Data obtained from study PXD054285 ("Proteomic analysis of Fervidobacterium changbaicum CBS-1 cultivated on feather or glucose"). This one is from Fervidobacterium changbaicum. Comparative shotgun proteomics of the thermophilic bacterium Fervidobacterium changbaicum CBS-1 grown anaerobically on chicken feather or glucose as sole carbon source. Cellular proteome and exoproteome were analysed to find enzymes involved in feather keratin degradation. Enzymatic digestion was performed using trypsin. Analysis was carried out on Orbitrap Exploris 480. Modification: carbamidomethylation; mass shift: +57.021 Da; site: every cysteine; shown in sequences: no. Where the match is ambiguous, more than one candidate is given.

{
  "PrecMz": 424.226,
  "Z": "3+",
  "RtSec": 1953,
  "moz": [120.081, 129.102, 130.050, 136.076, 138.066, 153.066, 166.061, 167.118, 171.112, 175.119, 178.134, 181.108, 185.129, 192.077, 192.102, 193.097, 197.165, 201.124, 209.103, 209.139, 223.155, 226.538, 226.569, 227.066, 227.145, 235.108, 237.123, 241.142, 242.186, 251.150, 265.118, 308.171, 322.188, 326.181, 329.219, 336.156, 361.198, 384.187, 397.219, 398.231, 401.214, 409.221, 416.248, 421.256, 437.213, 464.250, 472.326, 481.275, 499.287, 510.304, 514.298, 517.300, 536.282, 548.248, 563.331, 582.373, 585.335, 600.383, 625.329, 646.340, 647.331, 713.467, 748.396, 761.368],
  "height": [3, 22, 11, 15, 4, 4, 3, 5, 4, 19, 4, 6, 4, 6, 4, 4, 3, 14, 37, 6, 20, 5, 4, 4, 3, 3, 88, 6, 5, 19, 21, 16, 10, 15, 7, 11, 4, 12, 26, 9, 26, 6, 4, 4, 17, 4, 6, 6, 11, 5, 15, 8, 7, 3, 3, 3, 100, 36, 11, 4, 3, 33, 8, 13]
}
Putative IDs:
- KLSSTEDIAHVA: 90%
PTMs: none
Formula: C54H91N15O20
Theoretical neutral mass: 1269.6565 Da
Matched intensity: 16%
Bond coverage: 8 of 11
Identified fragments:
- 397.22: y4
- 308.17: y3-H2O
- 326.18: y3
- 761.37: b7
- 499.29: b5-H2O
- 625.33: y6
- 517.30: b5
- 329.22: b3
- 242.19: b2
- 510.30: y5
- 171.11: y2-H2O
- 416.25: b4
- 646.34: b6